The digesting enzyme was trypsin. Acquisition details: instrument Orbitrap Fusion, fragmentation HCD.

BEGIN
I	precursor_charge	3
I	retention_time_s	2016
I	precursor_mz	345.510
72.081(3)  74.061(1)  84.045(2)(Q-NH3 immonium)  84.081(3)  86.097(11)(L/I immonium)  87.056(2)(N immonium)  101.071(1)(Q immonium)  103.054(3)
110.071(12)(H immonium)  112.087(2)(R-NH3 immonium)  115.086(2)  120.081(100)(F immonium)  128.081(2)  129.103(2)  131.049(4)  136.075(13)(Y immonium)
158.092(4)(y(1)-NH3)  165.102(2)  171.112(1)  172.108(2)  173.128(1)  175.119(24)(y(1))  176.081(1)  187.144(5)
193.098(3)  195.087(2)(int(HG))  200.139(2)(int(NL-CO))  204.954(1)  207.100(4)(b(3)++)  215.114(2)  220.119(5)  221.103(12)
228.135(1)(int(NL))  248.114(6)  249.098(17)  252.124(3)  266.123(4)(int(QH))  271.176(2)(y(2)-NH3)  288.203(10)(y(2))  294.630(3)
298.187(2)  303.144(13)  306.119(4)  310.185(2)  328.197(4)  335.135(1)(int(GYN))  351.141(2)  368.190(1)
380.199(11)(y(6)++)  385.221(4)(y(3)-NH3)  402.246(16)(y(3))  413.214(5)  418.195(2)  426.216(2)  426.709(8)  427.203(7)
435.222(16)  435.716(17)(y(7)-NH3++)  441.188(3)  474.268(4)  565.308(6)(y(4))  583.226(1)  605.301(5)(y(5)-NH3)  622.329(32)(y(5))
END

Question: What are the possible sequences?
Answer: {"FQHGYNLR": 0.99}

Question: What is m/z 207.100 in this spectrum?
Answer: The ion at m/z 207.100 is b(3)++, corresponding to the first 3 residues (FQH), charge 2+.